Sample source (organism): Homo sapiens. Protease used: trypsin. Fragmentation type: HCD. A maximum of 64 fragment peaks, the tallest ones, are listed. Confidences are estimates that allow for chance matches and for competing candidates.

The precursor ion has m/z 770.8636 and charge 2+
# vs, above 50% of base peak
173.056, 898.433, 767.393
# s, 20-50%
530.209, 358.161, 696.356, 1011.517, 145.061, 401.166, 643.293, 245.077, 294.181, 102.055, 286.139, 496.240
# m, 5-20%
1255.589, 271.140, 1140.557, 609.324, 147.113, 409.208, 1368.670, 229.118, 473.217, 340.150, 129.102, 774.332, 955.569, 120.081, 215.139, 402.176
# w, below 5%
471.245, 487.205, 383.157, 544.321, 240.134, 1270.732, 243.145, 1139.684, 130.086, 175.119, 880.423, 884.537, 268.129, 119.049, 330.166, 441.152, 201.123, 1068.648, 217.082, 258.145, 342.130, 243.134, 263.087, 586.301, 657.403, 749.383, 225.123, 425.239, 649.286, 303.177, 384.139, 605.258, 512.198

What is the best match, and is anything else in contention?
(carb)-ELDELMASLSDFK, very high, 99%

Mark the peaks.
173.056 b1, 898.433 y8, 767.393 y7, 530.209 b4, 358.161 internal LDE, 696.356 y6, 1011.517 y9, 145.061 a1, 401.166 b3, 643.293 b5, 245.077 internal DE, 294.181 y2, 102.055 Imm-E, 286.139 b2, 496.240 y4, 1255.589 y11, 1140.557 y10, 609.324 y5, 147.113 y1, 409.208 y3, 1368.670 y12, 229.118 internal LD, 340.150 internal LDE-18, 129.102 y1-18, 774.332 b6, 120.081 Imm-F, 215.139 internal EL-28, 471.245 internal LDEL, 383.157 b3-18, 130.086 y1-17, 880.423 y8-18, 268.129 b2-18, 201.123 internal SL, 217.082 internal DE-28, 258.145 a2, 243.134 internal EL, 749.383 y7-18, 225.123 internal EL-18, 512.198 b4-18